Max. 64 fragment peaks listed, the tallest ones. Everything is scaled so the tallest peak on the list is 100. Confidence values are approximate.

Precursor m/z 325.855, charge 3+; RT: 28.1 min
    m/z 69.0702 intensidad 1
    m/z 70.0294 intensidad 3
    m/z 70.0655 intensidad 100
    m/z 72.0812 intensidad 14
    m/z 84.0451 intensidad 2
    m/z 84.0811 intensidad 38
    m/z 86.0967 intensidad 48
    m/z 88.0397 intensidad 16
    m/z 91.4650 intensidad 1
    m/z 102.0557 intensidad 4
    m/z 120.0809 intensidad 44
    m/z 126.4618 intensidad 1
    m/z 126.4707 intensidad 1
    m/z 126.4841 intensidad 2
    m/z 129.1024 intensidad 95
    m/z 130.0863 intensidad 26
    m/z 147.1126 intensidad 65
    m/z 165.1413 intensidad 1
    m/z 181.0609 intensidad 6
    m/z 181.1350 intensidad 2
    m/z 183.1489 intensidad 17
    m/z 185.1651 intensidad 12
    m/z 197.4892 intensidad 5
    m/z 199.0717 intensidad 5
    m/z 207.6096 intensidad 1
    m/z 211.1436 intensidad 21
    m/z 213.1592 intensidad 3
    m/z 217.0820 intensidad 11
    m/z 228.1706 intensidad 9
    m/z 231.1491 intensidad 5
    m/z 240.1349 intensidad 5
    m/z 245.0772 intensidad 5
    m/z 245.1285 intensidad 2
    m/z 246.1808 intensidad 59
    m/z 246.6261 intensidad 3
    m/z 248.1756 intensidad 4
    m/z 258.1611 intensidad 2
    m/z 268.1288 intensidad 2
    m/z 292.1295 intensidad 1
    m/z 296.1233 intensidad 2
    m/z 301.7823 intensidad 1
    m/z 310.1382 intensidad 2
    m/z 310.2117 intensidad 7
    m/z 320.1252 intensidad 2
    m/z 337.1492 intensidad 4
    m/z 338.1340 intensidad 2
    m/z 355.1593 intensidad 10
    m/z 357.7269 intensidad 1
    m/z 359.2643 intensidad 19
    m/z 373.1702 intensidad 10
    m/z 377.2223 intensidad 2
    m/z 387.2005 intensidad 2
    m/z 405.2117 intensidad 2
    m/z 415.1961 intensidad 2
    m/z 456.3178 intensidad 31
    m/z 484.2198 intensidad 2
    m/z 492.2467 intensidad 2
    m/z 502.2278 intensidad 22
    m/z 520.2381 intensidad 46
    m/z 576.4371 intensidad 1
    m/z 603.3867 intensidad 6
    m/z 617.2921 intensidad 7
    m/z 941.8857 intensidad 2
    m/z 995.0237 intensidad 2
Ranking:
* DEKFPIVK (firm)
Formula: C46H74N10O13; Intensity explained: 91%; Bonds covered: 6 of 7; Species: Sordaria macrospora; Precursor neutral mass: 974.543 Da
Labelled peaks:
    m/z 69.0702 intensidad 1 [?]
    m/z 70.0294 intensidad 3 [?]
    m/z 70.0655 intensidad 100 [imm(P)]
    m/z 72.0812 intensidad 14 [imm(V)]
    m/z 84.0451 intensidad 2 [imm(E-H2O)]
    m/z 84.0811 intensidad 38 [imm(K-NH3)]
    m/z 86.0967 intensidad 48 [imm(L/I)]
    m/z 88.0397 intensidad 16 [a1+]
    m/z 91.4650 intensidad 1 [?]
    m/z 102.0557 intensidad 4 [imm(E)]
    m/z 120.0809 intensidad 44 [imm(F)]
    m/z 126.4618 intensidad 1 [?]
    m/z 126.4707 intensidad 1 [?]
    m/z 126.4841 intensidad 2 [?]
    m/z 129.1024 intensidad 95 [y1-H2O+]
    m/z 130.0863 intensidad 26 [y1-NH3+]
    m/z 147.1126 intensidad 65 [y1+]
    m/z 165.1413 intensidad 1 [?]
    m/z 181.0609 intensidad 6 [?]
    m/z 181.1350 intensidad 2 [?]
    m/z 183.1489 intensidad 17 [int PI-CO]
    m/z 185.1651 intensidad 12 [int IV-CO]
    m/z 197.4892 intensidad 5 [?]
    m/z 199.0717 intensidad 5 [?]
    m/z 207.6096 intensidad 1 [?]
    m/z 211.1436 intensidad 21 [int PI]
    m/z 213.1592 intensidad 3 [int IV]
    m/z 217.0820 intensidad 11 [a2+]
    m/z 228.1706 intensidad 9 [y2-H2O+]
    m/z 231.1491 intensidad 5 [?]
    m/z 240.1349 intensidad 5 [?]
    m/z 245.0772 intensidad 5 [b2+]
    m/z 245.1285 intensidad 2 [int FP]
    m/z 246.1808 intensidad 59 [y2+]
    m/z 246.6261 intensidad 3 [?]
    m/z 248.1756 intensidad 4 [?]
    m/z 258.1611 intensidad 2 [?]
    m/z 268.1288 intensidad 2 [?]
    m/z 292.1295 intensidad 1 [?]
    m/z 296.1233 intensidad 2 [?]
    m/z 301.7823 intensidad 1 [?]
    m/z 310.1382 intensidad 2 [?]
    m/z 310.2117 intensidad 7 [int PIV]
    m/z 320.1252 intensidad 2 [?]
    m/z 337.1492 intensidad 4 [?]
    m/z 338.1340 intensidad 2 [?]
    m/z 355.1593 intensidad 10 [b3-H2O+]
    m/z 357.7269 intensidad 1 [y6-NH3++]
    m/z 359.2643 intensidad 19 [y3+]
    m/z 373.1702 intensidad 10 [b3+]
    m/z 377.2223 intensidad 2 [?]
    m/z 387.2005 intensidad 2 [int EKF-H2O]
    m/z 405.2117 intensidad 2 [int EKF]
    m/z 415.1961 intensidad 2 [?]
    m/z 456.3178 intensidad 31 [y4+]
    m/z 484.2198 intensidad 2 [?]
    m/z 492.2467 intensidad 2 [a4+]
    m/z 502.2278 intensidad 22 [b4-H2O+]
    m/z 520.2381 intensidad 46 [b4+]
    m/z 576.4371 intensidad 1 [?]
    m/z 603.3867 intensidad 6 [y5+]
    m/z 617.2921 intensidad 7 [b5+]
    m/z 941.8857 intensidad 2 [?]
    m/z 995.0237 intensidad 2 [?]

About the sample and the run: The sample under study is from Sordaria macrospora. Sample details: strain: R19027 (wild type); genotype: wild type; genome: PRJNA391581; material: mycelium; time: 7 days; medium: BMM liquid medium; method: trypsin digestion, pH 8. Proteolysis: trypsin.